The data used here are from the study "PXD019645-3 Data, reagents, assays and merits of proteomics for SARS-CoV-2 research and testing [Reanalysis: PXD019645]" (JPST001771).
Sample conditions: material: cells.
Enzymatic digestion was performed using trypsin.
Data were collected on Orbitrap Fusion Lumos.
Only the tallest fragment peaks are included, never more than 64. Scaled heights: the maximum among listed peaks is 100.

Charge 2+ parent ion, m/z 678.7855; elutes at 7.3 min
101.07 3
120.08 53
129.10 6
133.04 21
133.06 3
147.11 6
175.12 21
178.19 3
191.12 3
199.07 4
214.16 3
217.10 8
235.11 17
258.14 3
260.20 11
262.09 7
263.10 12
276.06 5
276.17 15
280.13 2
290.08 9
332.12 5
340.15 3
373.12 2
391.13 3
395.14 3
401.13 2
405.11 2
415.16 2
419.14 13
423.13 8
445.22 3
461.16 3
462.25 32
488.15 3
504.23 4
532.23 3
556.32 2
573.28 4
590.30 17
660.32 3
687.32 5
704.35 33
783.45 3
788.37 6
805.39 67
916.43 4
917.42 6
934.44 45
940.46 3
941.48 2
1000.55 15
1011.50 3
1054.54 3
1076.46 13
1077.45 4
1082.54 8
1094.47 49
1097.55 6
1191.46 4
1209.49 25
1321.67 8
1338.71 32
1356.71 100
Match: FDC(+57.02)ETNQWTR
Confidence: high, 99%
Elemental formula: C57H81N17O20S; Theoretical neutral mass: 1355.5564 Da; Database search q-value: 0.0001; Neutral mass: 1355.556 Da; Order not shown by the fragments: none
Peaks accounted for:
m/z 101.07: imm(Q)
m/z 120.08: imm(F)
m/z 133.04: imm(C(cam))
m/z 175.12: y1
m/z 235.11: a2
m/z 262.09: internal-C(+57.02)E-28
m/z 263.10: b2
m/z 276.06: internal-DC(+57.02)
m/z 276.17: y2
m/z 290.08: internal-C(+57.02)E
m/z 373.12: internal-C(+57.02)ET-18
m/z 391.13: internal-C(+57.02)ET
m/z 395.14: a3
m/z 423.13: b3
m/z 445.22: y3-17
m/z 462.25: y3
m/z 573.28: y4-17
m/z 590.30: y4
m/z 687.32: y5-17
m/z 704.35: y5
m/z 788.37: y6-17
m/z 805.39: y6
m/z 916.43: y7-18
m/z 934.44: y7
m/z 1076.46: y8-18
m/z 1077.45: y8-17
m/z 1094.47: y8
m/z 1209.49: y9